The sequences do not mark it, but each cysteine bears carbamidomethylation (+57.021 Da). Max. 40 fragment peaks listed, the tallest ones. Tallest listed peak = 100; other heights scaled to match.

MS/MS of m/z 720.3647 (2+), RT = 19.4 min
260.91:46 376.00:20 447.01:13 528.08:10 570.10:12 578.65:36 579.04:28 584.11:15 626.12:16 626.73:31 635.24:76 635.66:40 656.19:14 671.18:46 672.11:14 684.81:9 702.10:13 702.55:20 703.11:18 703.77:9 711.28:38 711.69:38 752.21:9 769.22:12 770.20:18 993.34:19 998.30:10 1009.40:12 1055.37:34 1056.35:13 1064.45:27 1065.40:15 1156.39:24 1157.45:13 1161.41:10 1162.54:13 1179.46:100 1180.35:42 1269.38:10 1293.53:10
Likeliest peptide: AVLTGNNVSHAN(deam)NK
Confidence in the match: 95%
Calculated mass: 1438.7165 Da | Share of listed intensity explained: 74% | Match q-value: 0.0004 | Observed mass: 1438.715 Da | Residues the ladder does not order: none
Peak labels:
- b12, 1179.46
- y12^2, 635.24
- y6, 671.18
- y2, 260.91
- b12 isotope, 1180.35
- precursor-H2O^2, 711.28
- y11^2, 578.65
- y10, 1055.37
- b11, 1064.45
- y11, 1156.39
- y3, 376.00
- b10, 993.34
- y7, 770.20
- y12-H2O^2, 626.12
- y5, 584.11
- b11 isotope, 1065.40
- y6 isotope, 672.11
- y10 isotope, 1056.35
- y4, 447.01
- y11 isotope, 1157.45
- b8, 769.22
- b12-H2O, 1161.41
- y12, 1269.38
- y10^2 or a6, 528.08
- b13, 1293.53
- y9, 998.30
- y13^2, 684.81
- b8-NH3 or y7-H2O, 752.21

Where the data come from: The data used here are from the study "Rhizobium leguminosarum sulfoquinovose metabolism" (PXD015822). Species of origin: Rhizobium cf. leguminosarum. The sample: material: whole cell lysate; treatment: sulfoquinovose. Proteins were digested with trypsin. Which instrument and fragmentation? LTQ Orbitrap Elite and CID. Fragments were measured at unit resolution, so match them within 0.5 m/z.